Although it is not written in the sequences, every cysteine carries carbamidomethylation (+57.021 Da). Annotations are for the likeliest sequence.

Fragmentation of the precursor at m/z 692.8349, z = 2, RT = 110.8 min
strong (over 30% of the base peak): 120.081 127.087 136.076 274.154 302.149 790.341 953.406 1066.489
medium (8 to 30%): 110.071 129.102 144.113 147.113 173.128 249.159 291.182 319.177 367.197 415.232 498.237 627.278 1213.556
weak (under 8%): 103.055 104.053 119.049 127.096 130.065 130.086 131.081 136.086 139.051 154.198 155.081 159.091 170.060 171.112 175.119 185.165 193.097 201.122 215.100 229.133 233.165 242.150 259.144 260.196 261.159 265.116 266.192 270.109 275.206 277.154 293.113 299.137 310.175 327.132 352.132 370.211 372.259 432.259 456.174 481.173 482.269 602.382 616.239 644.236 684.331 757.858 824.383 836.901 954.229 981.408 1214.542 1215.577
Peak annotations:
m/z 104.053: Imm-M
m/z 120.081: Imm-F
m/z 129.102: y1-H2O
m/z 130.086: y1-NH3
m/z 136.076: Imm-Y
m/z 144.113: a1
m/z 147.113: y1
m/z 233.165: internal FL-CO
m/z 249.159: internal LY-CO
m/z 261.159: internal FL
m/z 265.116: internal YE-CO
m/z 277.154: internal LY
m/z 291.182: a2
m/z 293.113: internal YE
m/z 299.137: internal YY-CO
m/z 302.149: b2-NH3
m/z 310.175: y2
m/z 319.177: b2
m/z 327.132: internal YY
m/z 352.132: internal MGY
m/z 367.197: y3
m/z 415.232: b3-NH3
m/z 432.259: b3
m/z 456.174: internal YYE
m/z 481.173: internal YEMG
m/z 498.237: y4
m/z 627.278: y5
m/z 790.341: y6
m/z 953.406: y7
m/z 1066.489: y8
m/z 1213.556: y9
First choice: [+43.0058]-KFLYYEMGYK - fairly confident / K[+43.0058]FLYYEMGYK - doubtful
The site of the modification is ambiguous.
Modifications: carbamylation on the N-terminus | Chemical formula: C67H93N13O17S | Calculated mass: 1383.6533 Da | Share of listed intensity explained: 71% | Protein: Glycerol-3-phosphate dehydrogenase, mitochondrial (GPD2, P43304) | Precursor neutral mass: 1383.655 Da | Order not shown by the fragments: none

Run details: Species: Homo sapiens. Digestion was done with trypsin. MS2 fragmentation method: HCD.